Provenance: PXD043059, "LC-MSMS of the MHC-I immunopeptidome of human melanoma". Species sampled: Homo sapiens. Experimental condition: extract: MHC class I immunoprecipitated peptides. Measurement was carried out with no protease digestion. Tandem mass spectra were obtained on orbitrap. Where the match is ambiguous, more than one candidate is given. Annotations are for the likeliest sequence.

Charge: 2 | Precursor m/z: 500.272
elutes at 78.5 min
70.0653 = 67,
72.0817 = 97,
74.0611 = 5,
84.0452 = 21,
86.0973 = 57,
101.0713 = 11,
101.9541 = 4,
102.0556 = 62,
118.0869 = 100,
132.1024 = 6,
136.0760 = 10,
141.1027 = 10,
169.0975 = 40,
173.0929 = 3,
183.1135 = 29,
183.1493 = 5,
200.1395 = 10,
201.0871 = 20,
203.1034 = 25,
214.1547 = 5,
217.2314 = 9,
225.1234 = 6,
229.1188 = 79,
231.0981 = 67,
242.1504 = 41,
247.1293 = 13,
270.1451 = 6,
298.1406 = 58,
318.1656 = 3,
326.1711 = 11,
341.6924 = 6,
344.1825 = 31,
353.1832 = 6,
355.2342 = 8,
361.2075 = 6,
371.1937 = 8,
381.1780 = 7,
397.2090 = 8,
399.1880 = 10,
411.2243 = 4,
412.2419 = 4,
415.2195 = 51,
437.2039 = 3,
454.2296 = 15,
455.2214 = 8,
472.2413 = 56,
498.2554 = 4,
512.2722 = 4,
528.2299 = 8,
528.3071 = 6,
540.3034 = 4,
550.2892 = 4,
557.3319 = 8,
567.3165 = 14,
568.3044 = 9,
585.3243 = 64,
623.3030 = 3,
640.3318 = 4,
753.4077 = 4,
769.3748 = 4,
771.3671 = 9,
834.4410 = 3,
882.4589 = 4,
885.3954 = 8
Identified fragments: 118.0869: y1 +V; 247.1293: y2 +E; 318.1656: y3 +A; 415.2195: y4 +P; 528.3071: y5 +L; 231.0981: b2 +TE; 344.1825: b3 +I; 472.2413: b4 +Q; 585.3243: b5 +L; 882.4589: b8 +PAE; 229.1188: y2-H2O; 397.2090: y4-H2O; 326.1711: b3-H2O; 454.2296: b4-H2O; 567.3165: b5-H2O; 568.3044: b5-NH3; 74.0611: a1; 203.1034: a2; 557.3319: a5; 141.1027: internal PA-CO; 169.0975: internal PA; 173.0929: internal AE-CO; 201.0871: internal AE; 214.1547: internal IQ-CO; 242.1504: internal IQ; 298.1406: internal PAE; 353.1832: internal EIQ-H2O; 355.2342: internal IQL; 371.1937: internal EIQ; 411.2243: internal LPAE; 70.0653: imm(P); 72.0817: imm(V); 84.0452: imm(E-H2O); 86.0973: imm(L/I); 101.0713: imm(Q); 102.0556: imm(E)
Plausible peptides:
- TEIQLPAEV 99%
Modifications: none; Chemical formula: C44H74N10O16; Monoisotopic mass: 998.5284 Da; Matched intensity: 85%; Source protein: E3 ubiquitin-protein ligase E3D (UBE3D, Q7Z6J8); Organism: Homo sapiens; Measured neutral mass: 998.529 Da; Stretches of unproven order: T1-E2